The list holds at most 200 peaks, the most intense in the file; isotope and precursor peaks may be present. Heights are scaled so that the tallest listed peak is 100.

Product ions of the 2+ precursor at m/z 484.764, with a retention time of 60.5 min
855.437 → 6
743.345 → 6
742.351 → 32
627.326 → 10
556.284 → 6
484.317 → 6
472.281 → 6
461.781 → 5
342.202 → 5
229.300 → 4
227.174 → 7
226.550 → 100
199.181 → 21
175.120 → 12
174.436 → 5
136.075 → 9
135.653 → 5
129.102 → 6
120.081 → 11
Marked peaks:
m/z 175.12: y1 +R
m/z 556.28: y4 +YFA
m/z 627.33: y5 +A
m/z 742.35: y6 +D
m/z 855.44: y7 +L
m/z 227.17: b2 +LL
m/z 342.20: b3 +D
m/z 199.18: a2
m/z 120.08: imm F
m/z 136.08: imm Y
Peptide call: LLDAYFAR
Probability correct: 99%
Runners-up: none close
Chemical formula: C46H69N11O12; Monoisotopic mass: 967.5127 Da; Intensity explained: 45%; Backbone bonds with an ion: 5 of 7; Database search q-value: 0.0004; Stretches of unproven order: Y5-A7

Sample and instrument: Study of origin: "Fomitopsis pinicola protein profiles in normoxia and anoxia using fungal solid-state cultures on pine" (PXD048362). Sample origin: Fomitopsis pinicola. Peptides were generated by digestion with trypsin. Acquired on Orbitrap Exploris 480.